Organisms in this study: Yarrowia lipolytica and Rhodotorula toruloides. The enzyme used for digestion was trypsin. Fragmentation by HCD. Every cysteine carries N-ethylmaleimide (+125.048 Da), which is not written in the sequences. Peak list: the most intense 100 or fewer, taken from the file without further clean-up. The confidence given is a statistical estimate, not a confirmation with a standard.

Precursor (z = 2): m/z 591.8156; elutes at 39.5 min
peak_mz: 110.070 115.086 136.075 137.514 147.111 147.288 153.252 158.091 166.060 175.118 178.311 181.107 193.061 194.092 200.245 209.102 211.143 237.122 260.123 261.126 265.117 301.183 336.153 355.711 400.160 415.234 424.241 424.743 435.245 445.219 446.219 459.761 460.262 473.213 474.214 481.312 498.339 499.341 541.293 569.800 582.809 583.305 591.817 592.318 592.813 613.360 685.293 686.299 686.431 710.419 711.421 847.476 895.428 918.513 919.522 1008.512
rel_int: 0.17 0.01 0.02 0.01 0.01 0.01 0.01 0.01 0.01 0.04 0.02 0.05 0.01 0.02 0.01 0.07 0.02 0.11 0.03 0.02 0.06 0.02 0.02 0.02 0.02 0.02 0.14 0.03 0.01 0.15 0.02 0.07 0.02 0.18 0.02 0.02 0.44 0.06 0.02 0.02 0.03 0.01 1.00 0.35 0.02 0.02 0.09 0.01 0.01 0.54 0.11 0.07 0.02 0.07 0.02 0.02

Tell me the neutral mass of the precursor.
Evaluating 2 × (m/z − 1.00728) gives 1181.617 Da.

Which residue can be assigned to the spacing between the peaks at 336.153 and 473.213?
Observed difference: 137.060. Matching residue: histidine (H). Residue mass: 137.059.

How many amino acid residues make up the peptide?
Residue count: 10.

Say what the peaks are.
175.118 -> y1 +R; 498.339 -> y4 +PLI; 613.360 -> y5 +D; 710.419 -> y6 +P; 355.711 -> y6 2+; 847.476 -> y7 +H; 424.241 -> y7 2+; 918.513 -> y8 +A; 459.761 -> y8 2+; 541.293 -> y9 2+ +Y; 265.117 -> b2 +TY; 336.153 -> b3 +A; 473.213 -> b4 +H; 685.293 -> b6 +PD; 895.428 -> b8 +PL; 1008.512 -> b9 +I; 158.091 -> y1-NH3; 481.312 -> y4-NH3; 415.234 -> y7-H2O 2+; 237.122 -> a2; 445.219 -> a4; 582.809 -> parent-H2O 2+; 591.817 -> parent 2+; 181.107 -> internal-AH-CO; 209.102 -> internal-AH; 211.143 -> internal-PL; 110.070 -> Imm-H; 136.075 -> Imm-Y; 424.743 -> y7 2+ isotope; 446.219 -> a4 isotope; 460.262 -> y8 2+ isotope; 474.214 -> b4 isotope; 499.341 -> y4 isotope; 583.305 -> parent-H2O 2+ isotope; 592.318 -> parent 2+ isotope; 686.299 -> b6 isotope; 711.421 -> y6 isotope; 919.522 -> y8 isotope

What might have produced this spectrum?
TYAHPDPLIR, probability 0.99

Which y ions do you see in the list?
y1, y4, y5, y6, y7, y8 and y9.

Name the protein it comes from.
Thioredoxin-like fold domain-containing protein (FGENESH: predicted gene_1.324, A0A0K3C6I0, Rhodotorula toruloides), residues 68 to 77.

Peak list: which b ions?
b2, b3, b4, b6, b8 and b9.